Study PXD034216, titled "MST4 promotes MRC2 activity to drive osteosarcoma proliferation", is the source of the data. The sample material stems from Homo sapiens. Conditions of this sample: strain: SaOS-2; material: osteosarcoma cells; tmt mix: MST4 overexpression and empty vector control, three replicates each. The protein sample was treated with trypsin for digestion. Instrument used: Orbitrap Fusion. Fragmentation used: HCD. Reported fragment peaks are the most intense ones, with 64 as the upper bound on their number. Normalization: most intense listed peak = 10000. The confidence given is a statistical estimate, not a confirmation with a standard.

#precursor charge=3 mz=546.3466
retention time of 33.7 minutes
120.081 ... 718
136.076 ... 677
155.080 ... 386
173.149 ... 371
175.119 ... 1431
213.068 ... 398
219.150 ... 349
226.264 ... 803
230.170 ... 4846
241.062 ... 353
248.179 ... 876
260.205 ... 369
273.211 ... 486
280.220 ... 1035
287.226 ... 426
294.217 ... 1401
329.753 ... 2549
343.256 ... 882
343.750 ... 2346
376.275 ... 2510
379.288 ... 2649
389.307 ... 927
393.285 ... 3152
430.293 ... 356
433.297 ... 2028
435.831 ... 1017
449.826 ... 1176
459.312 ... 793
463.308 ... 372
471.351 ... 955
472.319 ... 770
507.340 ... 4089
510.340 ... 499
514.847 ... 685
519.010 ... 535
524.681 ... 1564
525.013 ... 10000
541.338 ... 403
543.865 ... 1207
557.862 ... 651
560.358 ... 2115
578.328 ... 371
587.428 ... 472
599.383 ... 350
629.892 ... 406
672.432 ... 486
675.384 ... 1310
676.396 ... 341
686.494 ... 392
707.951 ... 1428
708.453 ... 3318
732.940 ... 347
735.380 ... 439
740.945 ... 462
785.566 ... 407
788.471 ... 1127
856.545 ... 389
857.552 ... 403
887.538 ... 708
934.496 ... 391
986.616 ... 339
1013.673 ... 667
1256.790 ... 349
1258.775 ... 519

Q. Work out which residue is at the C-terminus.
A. Residue: lysine (K).

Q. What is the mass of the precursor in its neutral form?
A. 1636.018 Da, i.e. (m/z − 1.00728) × 3.

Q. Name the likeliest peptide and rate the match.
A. [+229.1629]-K[+229.1629]VVLDTM[+15.9949]K[+229.1629] (prob. 0.99)

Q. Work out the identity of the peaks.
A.
mz,ion
525.01,precursor-CH4SO^3
230.17,whole tag
507.34,b5^2
393.29,b3^2
376.28,y1
343.75,b2^2
560.36,y3-CH4SO
294.22,b1^2
675.38,y4-CH4SO
449.83,b4^2
788.47,y5-CH4SO
459.31,y2-CH4SO
887.54,y6-CH4SO
1013.67,b5
557.86,b6^2
587.43,b1
785.57,b3
686.49,b2

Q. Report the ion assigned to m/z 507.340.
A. What appears at m/z 507.340 is b5^2, namely the first 5 residues (KVVLD), charge 2+.

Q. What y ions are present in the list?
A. y1.

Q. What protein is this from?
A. KRR1 small subunit processome component homolog (KRR1, Q13601), residues 204 to 211.

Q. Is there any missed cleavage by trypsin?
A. After K1; 1 in total.